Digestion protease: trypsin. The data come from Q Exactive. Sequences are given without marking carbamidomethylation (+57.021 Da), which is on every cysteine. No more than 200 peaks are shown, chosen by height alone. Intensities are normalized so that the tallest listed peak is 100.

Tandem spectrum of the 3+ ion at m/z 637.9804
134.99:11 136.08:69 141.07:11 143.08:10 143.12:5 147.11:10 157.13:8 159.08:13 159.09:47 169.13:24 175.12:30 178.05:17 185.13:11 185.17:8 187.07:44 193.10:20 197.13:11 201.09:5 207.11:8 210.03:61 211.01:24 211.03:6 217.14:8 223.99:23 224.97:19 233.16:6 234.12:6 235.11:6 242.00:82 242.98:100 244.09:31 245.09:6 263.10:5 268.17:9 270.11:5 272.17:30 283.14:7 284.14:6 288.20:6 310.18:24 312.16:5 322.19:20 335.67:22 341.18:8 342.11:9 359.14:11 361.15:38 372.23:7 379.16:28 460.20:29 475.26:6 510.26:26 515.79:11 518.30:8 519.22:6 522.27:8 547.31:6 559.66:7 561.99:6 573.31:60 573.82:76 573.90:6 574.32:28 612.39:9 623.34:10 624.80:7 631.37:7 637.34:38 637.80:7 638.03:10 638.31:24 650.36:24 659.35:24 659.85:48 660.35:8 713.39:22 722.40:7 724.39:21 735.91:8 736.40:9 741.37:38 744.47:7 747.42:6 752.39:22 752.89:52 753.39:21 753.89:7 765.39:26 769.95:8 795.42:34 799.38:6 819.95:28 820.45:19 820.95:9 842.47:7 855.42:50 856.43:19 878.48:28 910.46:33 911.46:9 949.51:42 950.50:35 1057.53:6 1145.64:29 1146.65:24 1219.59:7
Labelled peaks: 136.08 [immonium Y]; 855.42 [b(8)]; 741.37 [b(7)]; 795.42 [y(7)]; 910.46 [y(8)]; 460.20 [b(4)]; 510.26 [y(4)]; 310.18 [y(2)]; 335.67 [b(6)²⁺]; 724.39 [y(6)]; 856.43 [b(8) 13C]; 623.34 [y(5)]; 147.11 [y(1)]; 911.46 [y(8) 13C]; 283.14 [internal-PAN]; 1057.53 [y(9)]
Best hit: MRGDLPANFDATIAEYK
Match probability: 99%
PTMs: none | Mass error: -0.1 ppm | Backbone bonds with an ion: 11 of 16 | Neutral mass: 1910.919 Da | Stretches of unproven order: M1-D4, L5-P6, A14-E15